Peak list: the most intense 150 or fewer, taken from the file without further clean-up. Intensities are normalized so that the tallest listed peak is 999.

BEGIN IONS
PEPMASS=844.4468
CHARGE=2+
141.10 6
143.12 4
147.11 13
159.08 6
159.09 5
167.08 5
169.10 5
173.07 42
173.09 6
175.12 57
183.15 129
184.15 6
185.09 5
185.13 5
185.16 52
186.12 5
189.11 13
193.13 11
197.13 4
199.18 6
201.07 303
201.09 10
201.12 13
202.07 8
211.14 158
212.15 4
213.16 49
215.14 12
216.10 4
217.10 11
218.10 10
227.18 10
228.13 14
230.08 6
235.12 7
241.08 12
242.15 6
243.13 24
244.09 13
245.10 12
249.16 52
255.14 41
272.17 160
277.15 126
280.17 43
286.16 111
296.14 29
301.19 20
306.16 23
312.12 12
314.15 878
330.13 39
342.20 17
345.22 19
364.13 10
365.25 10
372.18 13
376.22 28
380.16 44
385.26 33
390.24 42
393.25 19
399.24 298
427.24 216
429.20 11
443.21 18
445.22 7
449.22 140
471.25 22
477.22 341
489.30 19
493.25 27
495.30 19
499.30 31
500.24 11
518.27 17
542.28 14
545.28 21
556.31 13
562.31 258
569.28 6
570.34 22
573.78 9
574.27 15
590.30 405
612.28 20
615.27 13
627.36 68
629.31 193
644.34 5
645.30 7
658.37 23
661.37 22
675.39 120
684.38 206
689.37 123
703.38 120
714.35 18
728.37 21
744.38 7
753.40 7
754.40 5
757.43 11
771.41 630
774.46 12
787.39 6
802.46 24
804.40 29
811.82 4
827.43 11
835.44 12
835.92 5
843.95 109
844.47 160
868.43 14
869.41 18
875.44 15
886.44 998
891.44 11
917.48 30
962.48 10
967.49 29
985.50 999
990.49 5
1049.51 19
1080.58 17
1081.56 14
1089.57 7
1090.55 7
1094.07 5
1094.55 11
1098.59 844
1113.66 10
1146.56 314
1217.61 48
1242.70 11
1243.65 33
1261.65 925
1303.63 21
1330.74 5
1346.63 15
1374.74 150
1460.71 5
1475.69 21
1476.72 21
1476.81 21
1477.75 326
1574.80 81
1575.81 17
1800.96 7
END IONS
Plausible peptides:
#1 LPCIYLVDSGGANLPR (almost certain)
Molecular formula: C75H122N20O22S; Monoisotopic mass: 1686.8763 Da; Precursor mass error: +1.6 ppm; Bond coverage: 15 of 15; From protein: Probable methylcrotonoyl-CoA carboxylase beta chain, mitochondrial (mccc-2, P34385); Order not shown by the fragments: none
Assigned peaks:
  173.07 int. PC-CO
  175.12 y(1)
  183.15 a(2)
  184.15 a(2) isotope
  185.16 int. LV-CO
  189.11 int. CI-CO
  193.13 b(2)-H2O
  201.07 int. PC
  202.07 int. PC isotope
  211.14 b(2)
  212.15 b(2) isotope
  213.16 int. LV
  217.10 int. CI
  228.13 int. NL
  249.16 int. IY-CO
  255.14 y(2)-NH3
  272.17 y(2)
  277.15 int. IY
  286.16 a(3)
  296.14 b(3)-H2O
  314.15 b(3)
  376.22 int. YLV
  380.16 int. CIY
  385.26 y(3)
  390.24 int. IYL
  399.24 a(4)
  427.24 b(4)
  477.22 int. PCIY
  489.30 int. IYLV
  493.25 int. CIYL
  499.30 y(4)
  562.31 a(5)
  570.34 y(5)
  590.30 b(5)
  627.36 y(6)
  675.39 a(6)
  684.38 y(7)
  689.37 int. PCIYLV
  703.38 b(6)
  753.40 y(8)-H2O
  771.41 y(8)
  774.46 a(7)
  802.46 b(7)
  835.44 parent-H2O²⁺
  868.43 y(9)-H2O
  869.41 y(9)-NH3
  886.44 y(9)
  917.48 b(8)
  967.49 y(10)-H2O
  985.50 y(10)
  1080.58 y(11)-H2O
  1081.56 y(11)-NH3
  1098.59 y(11)
  1243.65 y(12)-H2O
  1261.65 y(12)
  1303.63 b(13)
  1374.74 y(13)
  1460.71 y(14)-NH3
  1477.75 y(14)
  1574.80 y(15)
  1575.81 y(15) isotope

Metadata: The biological material was derived from Caenorhabditis elegans. Recorded for this sample: material: whole worm lysate, RNA bait pulldown; time: gravid adult; medium: NGM plates with E. coli HB101. Cleavage enzyme: trypsin. Recorded on Q Exactive. The software merged each recognised isotope cluster into one peak at charge 1.